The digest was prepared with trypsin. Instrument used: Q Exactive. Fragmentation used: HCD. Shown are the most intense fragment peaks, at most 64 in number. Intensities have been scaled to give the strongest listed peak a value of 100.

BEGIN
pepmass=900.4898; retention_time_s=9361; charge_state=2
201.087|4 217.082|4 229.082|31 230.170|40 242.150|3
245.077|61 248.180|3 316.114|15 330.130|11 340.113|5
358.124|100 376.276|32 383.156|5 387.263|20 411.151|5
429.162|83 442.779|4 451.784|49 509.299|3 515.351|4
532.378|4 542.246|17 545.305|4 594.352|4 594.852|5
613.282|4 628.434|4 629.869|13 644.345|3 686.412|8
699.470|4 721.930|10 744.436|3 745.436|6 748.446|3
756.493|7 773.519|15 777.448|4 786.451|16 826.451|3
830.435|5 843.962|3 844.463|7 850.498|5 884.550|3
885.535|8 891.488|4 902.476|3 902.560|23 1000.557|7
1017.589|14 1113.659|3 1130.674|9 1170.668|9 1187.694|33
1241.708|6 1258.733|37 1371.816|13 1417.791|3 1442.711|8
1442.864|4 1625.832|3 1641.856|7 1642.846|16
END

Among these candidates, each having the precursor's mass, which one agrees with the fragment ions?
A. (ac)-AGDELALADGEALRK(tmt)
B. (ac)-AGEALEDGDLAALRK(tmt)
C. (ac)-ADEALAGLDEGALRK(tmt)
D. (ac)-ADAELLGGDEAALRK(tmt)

Pick C, (ac)-ADEALAGLDEGALRK(tmt). Ion matches (b and y): 6 for A, 6 for B, 22 for C and 11 for D.

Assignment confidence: 99%
Matched peaks: {"b3": 358.124, "b4": 429.162, "int(DE)": 245.077, "cleaved tag": 230.170, "y10": 1258.733, "y9": 1187.694, "y1": 376.276, "b2": 229.082, "y6": 902.560, "b5": 542.246, "y13^2": 786.451, "y5": 773.519, "int(DEA)": 316.114, "y7": 1017.589, "y11": 1371.816, "y10^2": 629.869, "a3": 330.130, "y12^2": 721.930, "y9-17": 1170.668, "y8": 1130.674, "y6-17": 885.535, "y11^2": 686.412, "y5-17": 756.493, "y7-17": 1000.557, "y10-17": 1241.708, "b3-18": 340.113, "b4-18": 411.151, "y9^2 isotope": 594.852, "y2-17": 515.351, "y9^2": 594.352, "y13-18^2": 777.448, "b6": 613.282, "y3-17": 628.434, "y4-17": 699.470, "y12": 1442.864, "int(DE-28)": 217.082, "p-18^2": 891.488, "a2": 201.087, "y2": 532.378, "int(LAG)": 242.150, "y7^2": 509.299, "y6-18": 884.550, "y14^2": 843.962}